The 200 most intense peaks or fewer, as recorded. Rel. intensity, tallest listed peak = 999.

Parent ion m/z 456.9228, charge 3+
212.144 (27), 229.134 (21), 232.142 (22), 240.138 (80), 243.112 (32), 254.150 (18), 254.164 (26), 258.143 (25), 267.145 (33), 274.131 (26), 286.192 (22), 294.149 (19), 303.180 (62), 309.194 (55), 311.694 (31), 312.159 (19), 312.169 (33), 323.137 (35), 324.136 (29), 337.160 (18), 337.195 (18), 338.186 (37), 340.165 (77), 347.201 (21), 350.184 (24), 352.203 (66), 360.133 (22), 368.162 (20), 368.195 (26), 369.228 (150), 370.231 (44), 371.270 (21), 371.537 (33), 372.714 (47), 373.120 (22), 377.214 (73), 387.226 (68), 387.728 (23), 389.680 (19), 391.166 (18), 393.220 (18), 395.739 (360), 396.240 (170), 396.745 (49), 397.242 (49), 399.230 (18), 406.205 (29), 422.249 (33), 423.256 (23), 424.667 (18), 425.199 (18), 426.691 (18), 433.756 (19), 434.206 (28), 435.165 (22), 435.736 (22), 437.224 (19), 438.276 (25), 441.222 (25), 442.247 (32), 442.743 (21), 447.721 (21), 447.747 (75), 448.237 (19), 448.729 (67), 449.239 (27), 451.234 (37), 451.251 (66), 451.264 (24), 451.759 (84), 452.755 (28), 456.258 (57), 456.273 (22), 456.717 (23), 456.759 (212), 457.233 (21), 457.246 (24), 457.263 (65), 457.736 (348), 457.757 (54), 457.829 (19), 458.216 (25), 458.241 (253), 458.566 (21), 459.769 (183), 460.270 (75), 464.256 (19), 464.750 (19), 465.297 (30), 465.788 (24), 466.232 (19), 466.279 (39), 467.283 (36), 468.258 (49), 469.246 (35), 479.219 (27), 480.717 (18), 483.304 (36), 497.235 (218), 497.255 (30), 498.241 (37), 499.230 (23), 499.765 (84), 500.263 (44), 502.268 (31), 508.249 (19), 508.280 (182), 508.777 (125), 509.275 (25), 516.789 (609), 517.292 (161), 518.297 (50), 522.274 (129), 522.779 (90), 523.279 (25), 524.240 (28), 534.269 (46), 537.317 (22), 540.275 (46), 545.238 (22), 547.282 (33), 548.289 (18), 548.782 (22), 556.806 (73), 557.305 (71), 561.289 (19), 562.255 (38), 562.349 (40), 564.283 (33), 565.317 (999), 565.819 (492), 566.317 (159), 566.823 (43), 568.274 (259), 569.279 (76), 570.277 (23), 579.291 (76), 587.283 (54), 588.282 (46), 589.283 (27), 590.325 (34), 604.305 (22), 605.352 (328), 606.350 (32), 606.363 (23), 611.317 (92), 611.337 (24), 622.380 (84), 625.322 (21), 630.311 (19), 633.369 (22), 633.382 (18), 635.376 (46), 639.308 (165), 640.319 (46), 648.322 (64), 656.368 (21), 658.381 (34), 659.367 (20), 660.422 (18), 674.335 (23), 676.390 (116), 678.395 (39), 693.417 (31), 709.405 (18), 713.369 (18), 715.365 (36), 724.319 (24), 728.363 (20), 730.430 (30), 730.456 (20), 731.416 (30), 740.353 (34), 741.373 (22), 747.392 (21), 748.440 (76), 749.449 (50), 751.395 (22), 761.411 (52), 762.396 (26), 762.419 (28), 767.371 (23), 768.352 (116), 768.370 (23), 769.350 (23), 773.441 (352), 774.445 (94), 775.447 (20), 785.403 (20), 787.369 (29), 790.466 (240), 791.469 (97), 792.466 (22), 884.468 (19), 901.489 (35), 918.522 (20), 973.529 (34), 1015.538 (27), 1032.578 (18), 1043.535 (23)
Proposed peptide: [Glu->pyro-Glu]-EKPNQPAPRPPR
Confidence: 60%
Ions assigned: 565.317 = y(10)++ | 516.789 = y(9)++ | 565.819 = y(10)++ isotope | 395.739 = y(7)++ | 773.441 = y(7)-NH3 | 605.352 = y(5)-NH3 | 790.466 = y(7) | 459.769 = y(8)++ | 508.280 = y(9)-NH3++ | 396.240 = y(7)++ isotope | 517.292 = y(9)++ isotope | 566.317 = y(10)++ 2nd isotope | 369.228 = y(3) | 508.777 = y(9)-NH3++ isotope | 676.390 = y(6)-NH3 | 791.469 = y(7) isotope | 774.445 = y(7)-NH3 isotope | 622.380 = y(5) | 240.138 = b(2) | 340.165 = internal-PNQ | 579.291 = b(5) | 460.270 = y(8)++ isotope | 377.214 = y(10)+++ | 556.806 = y(10)-NH3++ | 557.305 = y(10)-NH3++ isotope | 387.226 = y(7)-NH3++ | 352.203 = y(3)-NH3 | 451.251 = precursor-NH3+++ | 303.180 = y(5)-NH3++ | 309.194 = a(3) | 396.745 = y(7)++ 2nd isotope | 468.258 = internal-KPNQ | 370.231 = y(3) isotope | 566.823 = y(10)++ 3rd isotope | 451.234 = b(4) | 422.249 = internal-PAPR | 311.694 = y(5)++ | 693.417 = y(6) | 434.206 = b(4)-NH3 | 1015.538 = y(9)-NH3 | 254.164 = y(2)-H2O | 509.275 = y(9)-NH3++ 2nd isotope | 387.728 = y(7)-NH3++ isotope | 792.466 = y(7) 2nd isotope | 918.522 = y(8) | 775.447 = y(7)-NH3 2nd isotope | 508.249 = internal-PNQPA | 1032.578 = y(9)

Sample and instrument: Species sampled: Homo sapiens. Sample details: material: cerebral cortex; clinical group: chronic traumatic encephalopathy; extract: sarkosyl-insoluble fraction. Peptides were generated by digestion with trypsin. Instrument | timsTOF Pro.